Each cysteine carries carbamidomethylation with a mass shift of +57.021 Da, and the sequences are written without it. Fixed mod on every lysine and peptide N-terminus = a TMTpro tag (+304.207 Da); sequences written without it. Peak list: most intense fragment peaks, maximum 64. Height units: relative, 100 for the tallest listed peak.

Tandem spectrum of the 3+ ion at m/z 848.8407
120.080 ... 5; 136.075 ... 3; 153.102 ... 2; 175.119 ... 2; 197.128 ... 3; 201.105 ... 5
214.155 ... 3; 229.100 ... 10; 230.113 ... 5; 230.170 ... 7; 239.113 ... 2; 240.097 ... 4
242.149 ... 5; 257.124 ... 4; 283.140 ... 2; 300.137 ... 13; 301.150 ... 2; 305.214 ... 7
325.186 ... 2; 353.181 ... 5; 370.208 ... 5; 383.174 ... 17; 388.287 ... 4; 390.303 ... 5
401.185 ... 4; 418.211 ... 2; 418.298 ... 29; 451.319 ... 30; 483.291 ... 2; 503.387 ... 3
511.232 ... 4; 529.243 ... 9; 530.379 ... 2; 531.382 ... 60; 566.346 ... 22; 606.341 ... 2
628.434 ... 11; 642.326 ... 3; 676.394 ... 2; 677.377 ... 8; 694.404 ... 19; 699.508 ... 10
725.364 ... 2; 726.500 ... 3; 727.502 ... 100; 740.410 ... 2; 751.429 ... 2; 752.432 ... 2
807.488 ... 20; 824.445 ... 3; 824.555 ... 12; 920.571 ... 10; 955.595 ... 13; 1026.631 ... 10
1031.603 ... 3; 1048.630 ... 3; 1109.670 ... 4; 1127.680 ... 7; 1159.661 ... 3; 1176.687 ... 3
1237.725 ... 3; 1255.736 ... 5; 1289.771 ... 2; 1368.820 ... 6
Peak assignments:
197.128: int. PV
201.105: int. PM-CO
214.155: int. QI-CO
229.100: int. PM
230.113: int. TQ
242.149: int. QI
257.124: int. QQ
283.140: int. ATQ-H2O
300.137: int. PMA
301.150: int. ATQ
305.214: whole tag
370.208: int. QIQ
390.303: a1
401.185: int. PMAT
418.298: b1
451.319: y1
483.291: int. IQQL
503.387: a2
529.243: int. PMATQ
531.382: b2
566.346: y2
628.434: b3
642.326: int. PMATQI
676.394: y3-H2O
677.377: y3-NH3
694.404: y3
699.508: a4
727.502: b4
751.429: y10-NH3++
807.488: y4
824.555: b5
920.571: y5
955.595: b6
1026.631: b7
1031.603: y6-NH3
1048.630: y6
1109.670: b8-H2O
1127.680: b8
1159.661: y7-NH3
1176.687: y7
1237.725: b9-H2O
1255.736: b9
1289.771: y8
1368.820: b10
Best candidate: LIPVPMATQIQQLLQDK
Est. probability: 0.99
Other contenders: -
Formula: C103[13C]14H200N24[15N]4O31S | Precursor mass error: -0.1 ppm | Explained intensity: 86% | Bond coverage: 16 of 16 | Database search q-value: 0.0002 | Neutral mass: 2543.500 Da | Stretches of unproven order: none

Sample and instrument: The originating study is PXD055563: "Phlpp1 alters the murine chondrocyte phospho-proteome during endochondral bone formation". Taxonomy: Mus musculus. Sample conditions: material: chondrocytes; extract: total protein (unenriched); fraction: 03. Proteolysis was carried out with trypsin. Data were collected on Orbitrap Fusion Lumos.